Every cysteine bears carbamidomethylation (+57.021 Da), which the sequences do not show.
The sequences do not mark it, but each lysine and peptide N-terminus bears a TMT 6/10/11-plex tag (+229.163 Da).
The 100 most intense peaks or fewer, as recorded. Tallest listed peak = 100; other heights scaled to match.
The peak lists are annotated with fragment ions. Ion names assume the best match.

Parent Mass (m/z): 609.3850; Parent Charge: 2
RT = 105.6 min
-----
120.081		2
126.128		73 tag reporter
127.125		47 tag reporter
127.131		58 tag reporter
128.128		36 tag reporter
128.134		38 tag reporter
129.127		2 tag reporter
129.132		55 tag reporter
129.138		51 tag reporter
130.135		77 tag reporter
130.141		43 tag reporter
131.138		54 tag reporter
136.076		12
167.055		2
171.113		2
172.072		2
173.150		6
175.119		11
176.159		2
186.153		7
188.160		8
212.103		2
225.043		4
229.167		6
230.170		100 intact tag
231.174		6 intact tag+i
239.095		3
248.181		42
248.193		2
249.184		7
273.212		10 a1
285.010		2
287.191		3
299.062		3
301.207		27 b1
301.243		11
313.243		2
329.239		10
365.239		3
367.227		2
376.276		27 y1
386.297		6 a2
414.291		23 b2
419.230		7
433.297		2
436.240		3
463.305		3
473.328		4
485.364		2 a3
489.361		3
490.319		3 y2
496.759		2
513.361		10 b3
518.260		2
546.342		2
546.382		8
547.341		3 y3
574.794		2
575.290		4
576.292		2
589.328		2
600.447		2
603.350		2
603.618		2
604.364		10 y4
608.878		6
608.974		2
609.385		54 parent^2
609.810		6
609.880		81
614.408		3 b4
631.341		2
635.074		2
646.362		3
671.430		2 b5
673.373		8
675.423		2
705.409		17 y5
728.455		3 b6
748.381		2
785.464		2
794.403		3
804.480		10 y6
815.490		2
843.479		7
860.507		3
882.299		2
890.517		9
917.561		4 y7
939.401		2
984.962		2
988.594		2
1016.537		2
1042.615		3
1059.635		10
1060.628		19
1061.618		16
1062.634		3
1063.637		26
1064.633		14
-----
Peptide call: ALVTGGNK (almost certain)
Modifications: only the fixed ones
Precursor mass error: +0.8 ppm
Backbone bonds with an ion: 7 of 7
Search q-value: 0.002
Protein: Carbonyl reductase [NADPH] 1 (CBR1, P16152)
Order not shown by the fragments: none

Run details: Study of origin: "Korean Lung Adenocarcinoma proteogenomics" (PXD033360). Organism(s): Homo sapiens. Protein digestion was performed with trypsin. Instrument and fragmentation method: Q Exactive, HCD.